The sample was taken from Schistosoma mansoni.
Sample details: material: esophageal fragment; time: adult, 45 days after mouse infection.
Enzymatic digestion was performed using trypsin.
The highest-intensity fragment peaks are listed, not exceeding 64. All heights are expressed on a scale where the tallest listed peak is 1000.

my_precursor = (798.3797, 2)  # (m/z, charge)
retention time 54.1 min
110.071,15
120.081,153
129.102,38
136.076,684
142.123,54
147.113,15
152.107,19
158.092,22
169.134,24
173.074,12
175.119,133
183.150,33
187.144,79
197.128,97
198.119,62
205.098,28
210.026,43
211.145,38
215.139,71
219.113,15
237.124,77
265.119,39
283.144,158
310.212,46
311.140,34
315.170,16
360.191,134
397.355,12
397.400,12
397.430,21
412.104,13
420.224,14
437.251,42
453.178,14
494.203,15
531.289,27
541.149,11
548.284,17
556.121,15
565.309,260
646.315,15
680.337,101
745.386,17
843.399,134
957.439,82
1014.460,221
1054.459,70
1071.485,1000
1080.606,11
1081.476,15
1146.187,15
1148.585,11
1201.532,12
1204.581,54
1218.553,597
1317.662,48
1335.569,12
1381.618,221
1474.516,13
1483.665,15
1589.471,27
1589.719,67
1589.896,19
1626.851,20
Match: LTYFGGNYDQYVR
Chance of being right: 99%
PTMs: none
Formula: C74H102N18O22
Error: +2.0 ppm
Matched intensity: 83%
Cleavages seen: 10 of 12
Species: Schistosoma mansoni
Neutral mass: 1594.745 Da
Stretches of unproven order: L1-T2, Y11-V12
Fragment matches:
ion	m/z
imm F	120.081
imm Y	136.076
y1-NH3+	158.092
y1+	175.119
a2+	187.144
b2-H2O+	197.128
internal FG	205.098
b2+	215.139
internal TY-CO	237.124
internal TY	265.119
internal YF-CO	283.144
internal YF	311.140
b3-H2O+	360.191
y3-NH3+	420.224
y3+	437.251
y4-NH3+	548.284
y4+	565.309
y5+	680.337
y6+	843.399
y7+	957.439
y8+	1014.460
y9-NH3+	1054.459
y9+	1071.485
y10-NH3+	1201.532
y10+	1218.553
y11+	1381.618